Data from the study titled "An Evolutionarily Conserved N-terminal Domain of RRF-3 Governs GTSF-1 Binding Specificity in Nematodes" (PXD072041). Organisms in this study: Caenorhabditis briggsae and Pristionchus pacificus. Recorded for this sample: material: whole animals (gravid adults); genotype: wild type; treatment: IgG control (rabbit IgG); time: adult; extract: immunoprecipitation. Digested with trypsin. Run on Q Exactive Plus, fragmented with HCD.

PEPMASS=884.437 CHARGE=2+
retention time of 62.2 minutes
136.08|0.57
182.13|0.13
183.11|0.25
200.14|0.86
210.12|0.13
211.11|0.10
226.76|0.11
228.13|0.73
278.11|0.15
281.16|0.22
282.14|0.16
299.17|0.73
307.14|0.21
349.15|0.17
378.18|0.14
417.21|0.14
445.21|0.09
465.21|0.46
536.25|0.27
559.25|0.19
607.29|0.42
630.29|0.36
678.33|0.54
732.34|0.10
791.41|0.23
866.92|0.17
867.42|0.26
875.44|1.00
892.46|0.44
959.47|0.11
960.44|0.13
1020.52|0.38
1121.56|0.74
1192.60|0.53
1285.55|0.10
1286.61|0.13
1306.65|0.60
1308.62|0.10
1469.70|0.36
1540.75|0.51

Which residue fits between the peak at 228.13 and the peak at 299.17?
The step is 71.04; alanine (A) has residue mass 71.04 and matches it.

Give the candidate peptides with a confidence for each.
- QVAYNATQTIAAASAC[Carbamidomethyl]K: very strong

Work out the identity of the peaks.
307.14 (y2+) | 378.18 (y3+) | 465.21 (y4+) | 536.25 (y5+) | 607.29 (y6+) | 678.33 (y7+) | 791.41 (y8+) | 892.46 (y9+) | 1020.52 (y10+) | 1121.56 (y11+) | 1192.60 (y12+) | 1306.65 (y13+) | 1469.70 (y14+) | 1540.75 (y15+) | 228.13 (b2+) | 299.17 (b3+) | 210.12 (b2-H2O+) | 211.11 (b2-NH3+) | 281.16 (b3-H2O+) | 282.14 (b3-NH3+) | 445.21 (b4-NH3+) | 559.25 (b5-NH3+) | 630.29 (b6-NH3+) | 960.44 (b9-NH3+) | 200.14 (a2+) | 875.44 (prec-H2O++) | 278.11 (int YN) | 349.15 (int AYN) | 136.08 (immonium Y)